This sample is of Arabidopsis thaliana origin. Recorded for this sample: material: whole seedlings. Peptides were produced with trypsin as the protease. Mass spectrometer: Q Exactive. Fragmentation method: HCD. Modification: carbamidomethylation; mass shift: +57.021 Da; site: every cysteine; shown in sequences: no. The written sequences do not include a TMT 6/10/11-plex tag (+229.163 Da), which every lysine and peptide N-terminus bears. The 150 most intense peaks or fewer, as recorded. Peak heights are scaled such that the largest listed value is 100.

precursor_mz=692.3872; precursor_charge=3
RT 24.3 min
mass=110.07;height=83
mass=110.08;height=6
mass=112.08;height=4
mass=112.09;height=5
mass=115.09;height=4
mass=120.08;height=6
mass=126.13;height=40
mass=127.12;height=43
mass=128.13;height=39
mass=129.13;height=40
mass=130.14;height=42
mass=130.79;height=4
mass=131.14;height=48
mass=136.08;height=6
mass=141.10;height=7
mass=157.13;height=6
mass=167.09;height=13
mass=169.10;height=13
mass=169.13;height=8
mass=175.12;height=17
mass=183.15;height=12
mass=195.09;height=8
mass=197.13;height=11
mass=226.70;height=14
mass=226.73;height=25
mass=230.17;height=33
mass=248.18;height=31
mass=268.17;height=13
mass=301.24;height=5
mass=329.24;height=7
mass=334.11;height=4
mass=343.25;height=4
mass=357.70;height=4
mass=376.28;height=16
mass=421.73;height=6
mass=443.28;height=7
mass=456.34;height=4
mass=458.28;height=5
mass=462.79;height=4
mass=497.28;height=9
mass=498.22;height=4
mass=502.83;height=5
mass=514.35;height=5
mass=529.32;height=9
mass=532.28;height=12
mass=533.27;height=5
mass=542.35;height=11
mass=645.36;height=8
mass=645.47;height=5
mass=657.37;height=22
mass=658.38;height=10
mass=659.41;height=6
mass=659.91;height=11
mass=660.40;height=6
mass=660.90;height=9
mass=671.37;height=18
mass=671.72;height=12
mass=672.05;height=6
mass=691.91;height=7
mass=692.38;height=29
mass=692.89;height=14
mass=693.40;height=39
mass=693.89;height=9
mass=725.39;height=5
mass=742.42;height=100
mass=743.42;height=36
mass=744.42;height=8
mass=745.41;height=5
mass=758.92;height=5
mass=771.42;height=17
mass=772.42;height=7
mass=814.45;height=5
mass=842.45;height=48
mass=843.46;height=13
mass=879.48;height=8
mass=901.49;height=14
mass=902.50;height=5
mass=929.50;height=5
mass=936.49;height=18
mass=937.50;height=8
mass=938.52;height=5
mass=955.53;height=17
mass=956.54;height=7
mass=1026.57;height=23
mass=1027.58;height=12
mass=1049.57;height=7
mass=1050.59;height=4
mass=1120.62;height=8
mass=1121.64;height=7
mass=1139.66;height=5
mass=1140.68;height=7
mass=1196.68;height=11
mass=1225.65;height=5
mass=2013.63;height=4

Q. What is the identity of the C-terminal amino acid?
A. Arginine (R)

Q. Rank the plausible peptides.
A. VNVN[+0.9840]GGAIAIGHPLGATGAR - 99%

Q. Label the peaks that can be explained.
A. 175.12 [y1 +R], 532.28 [y6], 645.36 [y7 +L], 742.42 [y8 +P], 879.48 [y9 +H], 936.49 [y10 +G], 1049.57 [y11 +I], 1120.62 [y12 +A], 329.24 [b1 +V], 443.28 [b2 +N], 542.35 [b3 +V], 657.37 [b4 +N[+0.9840]], 771.42 [b6 +GG], 842.45 [b7 +A], 955.53 [b8 +I], 1026.57 [b9 +A], 1139.66 [b10 +I], 1196.68 [b11 +G], 725.39 [y8-NH3], 1121.64 [b10-H2O], 301.24 [a1], 514.35 [a3], 743.42 [a6], 814.45 [a7], 692.38 [parent+++], 167.09 [int GH-CO], 195.09 [int GH], 268.17 [int PLG], 110.07 [Imm-H], 112.09 [Imm-R-NH3], 230.17 [tag ion], 126.13 [reporter ion], 127.12 [reporter ion], 128.13 [reporter ion], 129.13 [reporter ion], 130.14 [reporter ion], 131.14 [reporter ion], 658.38 [b4 iso1], 744.42 [a6 iso1], 772.42 [b6 iso1], 843.46 [b7 iso1], 937.50 [y10 iso1], 938.52 [y10 iso2], 956.54 [b8 iso1], 1027.58 [b9 iso1], 1050.59 [y11 iso1]